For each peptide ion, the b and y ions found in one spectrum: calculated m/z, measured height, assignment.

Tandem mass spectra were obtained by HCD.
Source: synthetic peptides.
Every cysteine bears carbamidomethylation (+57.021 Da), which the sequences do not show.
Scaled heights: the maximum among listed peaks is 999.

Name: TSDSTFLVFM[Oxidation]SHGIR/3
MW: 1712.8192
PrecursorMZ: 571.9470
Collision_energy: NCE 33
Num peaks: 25
175.1190 392 y1
189.0870 436 b2
241.6453 31 y4(2+)
285.1613 31 y5(2+)
288.2030 85 y2
304.1139 230 b3
345.2245 252 y3
358.6790 75 y6(2+)
391.1460 55 b4
432.2133 339 y7(2+)
481.7475 284 y8(2+)
482.2834 159 y4
538.2895 215 y9(2+)
569.3154 471 y5
611.8237 174 y10(2+)
662.3475 47 y11(2+)
705.8635 69 y12(2+)
716.3508 333 y6
763.3770 60 y13(2+)
806.8931 27 y14(2+)
863.4193 999 y7
962.4877 695 y8
1075.5717 311 y9
1222.6401 115 y10
1323.6877 20 y11

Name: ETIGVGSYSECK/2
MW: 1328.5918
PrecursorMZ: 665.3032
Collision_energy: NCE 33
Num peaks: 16
147.1128 150 y1
231.0975 196 b2
307.1435 389 y2
344.1816 11 b3
401.2031 76 b4
436.1860 81 y3
465.2053 8 y8(2+)
500.2715 13 b5
523.2181 242 y4
686.2814 128 y5
773.3134 148 y6
830.3349 999 y7
929.4033 168 y8
986.4247 612 y9
1099.5088 124 y10
1200.5565 5 y11

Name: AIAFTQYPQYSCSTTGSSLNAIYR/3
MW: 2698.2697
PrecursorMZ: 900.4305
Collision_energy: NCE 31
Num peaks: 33
175.1190 374 y1
185.1284 563 b2
256.1656 455 b3
338.1823 303 y2
403.2340 112 b4
451.2664 174 y3
462.2509 34 y8(2+)
504.2816 140 b5
522.3035 195 y4
591.8093 4 y11(2+)
632.3402 135 b6
636.3464 356 y5
715.3406 54 y13(2+)
749.4304 233 y6
758.8566 9 y14(2+)
795.4036 211 b7
836.4625 270 y7
904.4176 4 y16(2+)
923.4945 416 y8
952.9440 233 y17(2+)
980.5160 999 y9
1020.5149 129 b9
1034.4757 76 y18(2+)
1081.5636 530 y10
1098.5049 13 y19(2+)
1182.6113 158 y11
1222.5630 14 y21(2+)
1258.0815 9 y22(2+)
1269.6433 175 y12
1429.6740 65 y13
1516.7061 81 y14
1618.7206 5 b14
1679.7694 60 y15

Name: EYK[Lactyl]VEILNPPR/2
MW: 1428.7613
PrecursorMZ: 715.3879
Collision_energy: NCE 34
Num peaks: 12
175.1190 322 y1
272.1717 62 y2
369.2245 549 y3
483.2674 214 y4
493.2293 351 b3
569.3350 20 y9(2+)
596.3515 294 y5
709.4355 351 y6
721.3403 23 b5
838.4781 999 y7
937.5466 944 y8
1137.6626 187 y9